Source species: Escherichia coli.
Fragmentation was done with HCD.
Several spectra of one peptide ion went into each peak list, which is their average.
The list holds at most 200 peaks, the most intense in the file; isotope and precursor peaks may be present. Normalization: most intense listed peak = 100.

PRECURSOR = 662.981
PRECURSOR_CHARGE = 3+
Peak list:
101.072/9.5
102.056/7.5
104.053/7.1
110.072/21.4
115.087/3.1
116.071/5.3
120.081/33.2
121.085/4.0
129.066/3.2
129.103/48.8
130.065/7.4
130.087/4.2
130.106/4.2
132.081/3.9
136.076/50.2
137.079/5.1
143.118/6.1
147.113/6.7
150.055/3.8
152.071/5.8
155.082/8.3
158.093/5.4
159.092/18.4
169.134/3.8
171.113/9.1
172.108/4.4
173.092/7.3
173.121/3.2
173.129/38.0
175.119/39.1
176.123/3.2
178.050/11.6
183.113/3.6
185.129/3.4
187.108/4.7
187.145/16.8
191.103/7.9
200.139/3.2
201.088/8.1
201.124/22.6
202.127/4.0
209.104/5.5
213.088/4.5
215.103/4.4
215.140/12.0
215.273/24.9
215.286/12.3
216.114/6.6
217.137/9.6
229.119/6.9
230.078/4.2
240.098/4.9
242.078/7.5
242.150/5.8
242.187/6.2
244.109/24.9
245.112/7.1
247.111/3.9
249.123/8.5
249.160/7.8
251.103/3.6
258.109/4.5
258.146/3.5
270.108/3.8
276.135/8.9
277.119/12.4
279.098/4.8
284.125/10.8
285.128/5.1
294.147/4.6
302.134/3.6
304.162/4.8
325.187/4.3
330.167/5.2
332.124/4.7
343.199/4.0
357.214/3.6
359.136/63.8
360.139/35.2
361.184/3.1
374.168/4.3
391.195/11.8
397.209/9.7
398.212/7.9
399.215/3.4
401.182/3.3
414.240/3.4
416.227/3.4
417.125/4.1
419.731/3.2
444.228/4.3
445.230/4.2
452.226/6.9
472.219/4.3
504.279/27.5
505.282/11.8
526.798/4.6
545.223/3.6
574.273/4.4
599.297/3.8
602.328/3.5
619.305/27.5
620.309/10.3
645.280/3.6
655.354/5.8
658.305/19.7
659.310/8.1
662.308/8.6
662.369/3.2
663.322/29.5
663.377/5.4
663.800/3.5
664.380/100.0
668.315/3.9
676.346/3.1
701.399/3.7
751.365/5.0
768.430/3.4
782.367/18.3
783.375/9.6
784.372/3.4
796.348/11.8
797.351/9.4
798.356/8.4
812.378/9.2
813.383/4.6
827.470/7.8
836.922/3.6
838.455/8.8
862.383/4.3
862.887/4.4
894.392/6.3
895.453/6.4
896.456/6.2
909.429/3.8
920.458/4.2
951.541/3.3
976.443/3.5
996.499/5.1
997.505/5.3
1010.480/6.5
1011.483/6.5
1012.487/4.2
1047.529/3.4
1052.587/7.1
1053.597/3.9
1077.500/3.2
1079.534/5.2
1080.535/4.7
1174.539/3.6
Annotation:
175.119 y1+ +R
304.162 y2+ +E
391.195 y3+ +S
504.279 y4+ +L
619.305 y5+ +D
782.367 y6+ +Y
895.453 y7+ +L
996.499 y8+ +T
242.187 b2+ +LK
357.214 b3+ +D
414.240 b4+ +G
658.305 b6+ +ED
812.378 b8+ +PG
158.093 y1-NH3+
374.168 y3-NH3+
397.209 b4-NH3+
270.108 DPG internal
330.167 LSE internal
417.125 DGED internal
102.056 immonium E
136.076 immonium Y
137.079 immonium Y M+1
176.123 y1+ M+1
505.282 y4+ M+1
620.309 y5+ M+1
659.310 b6+ M+1
783.375 y6+ M+1
784.372 y6+ M+2
813.383 b8+ M+1
896.456 y7+ M+1
997.505 y8+ M+1
Proposed sequence: LKDGEDPGY[+15.9949]TLYDLSER (99%)
Molecular formula: C86H131N21O33; Calculated monoisotopic mass: 1985.9218 Da; Share of listed intensity explained: 24%; Cleavages seen: 13 of 16; Order not fixed by the main ion series: L1-K2, E5-D6, P7-G8